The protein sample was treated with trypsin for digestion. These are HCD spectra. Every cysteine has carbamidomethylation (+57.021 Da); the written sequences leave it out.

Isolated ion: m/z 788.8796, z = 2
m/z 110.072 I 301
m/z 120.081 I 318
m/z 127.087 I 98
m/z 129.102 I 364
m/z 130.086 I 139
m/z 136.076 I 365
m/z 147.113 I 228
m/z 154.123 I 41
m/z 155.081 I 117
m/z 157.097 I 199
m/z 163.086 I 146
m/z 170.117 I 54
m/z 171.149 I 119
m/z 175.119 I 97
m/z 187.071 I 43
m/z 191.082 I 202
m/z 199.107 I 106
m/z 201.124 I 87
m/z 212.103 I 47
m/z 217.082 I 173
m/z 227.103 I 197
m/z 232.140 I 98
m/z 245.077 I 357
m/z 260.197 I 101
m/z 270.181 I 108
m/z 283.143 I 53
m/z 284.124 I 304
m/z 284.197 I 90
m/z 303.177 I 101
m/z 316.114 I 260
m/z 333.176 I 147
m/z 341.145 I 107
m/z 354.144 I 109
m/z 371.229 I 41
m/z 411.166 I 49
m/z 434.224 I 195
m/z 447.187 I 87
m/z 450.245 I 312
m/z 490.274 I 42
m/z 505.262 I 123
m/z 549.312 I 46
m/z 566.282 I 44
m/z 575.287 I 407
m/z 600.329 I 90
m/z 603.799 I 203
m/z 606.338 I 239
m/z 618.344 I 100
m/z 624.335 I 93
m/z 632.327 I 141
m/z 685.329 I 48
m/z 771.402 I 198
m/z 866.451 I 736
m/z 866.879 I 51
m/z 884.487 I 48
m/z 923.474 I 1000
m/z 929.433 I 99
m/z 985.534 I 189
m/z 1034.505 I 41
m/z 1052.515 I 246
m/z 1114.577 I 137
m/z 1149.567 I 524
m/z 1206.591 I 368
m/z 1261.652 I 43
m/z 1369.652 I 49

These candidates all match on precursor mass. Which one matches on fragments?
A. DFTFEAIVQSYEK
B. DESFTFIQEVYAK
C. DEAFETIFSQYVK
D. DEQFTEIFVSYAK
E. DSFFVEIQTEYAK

C: DEAFETIFSQYVK.

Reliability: 0.99
Ion assignments: 120.08 (imm(F)); 129.10 (y1-H2O); 130.09 (y1-NH3); 136.08 (imm(Y)); 147.11 (y1); 217.08 (a2); 245.08 (b2); 316.11 (b3); 624.34 (y5); 771.40 (y6); 884.49 (y7); 985.53 (y8); 1114.58 (y9); 1261.65 (y10)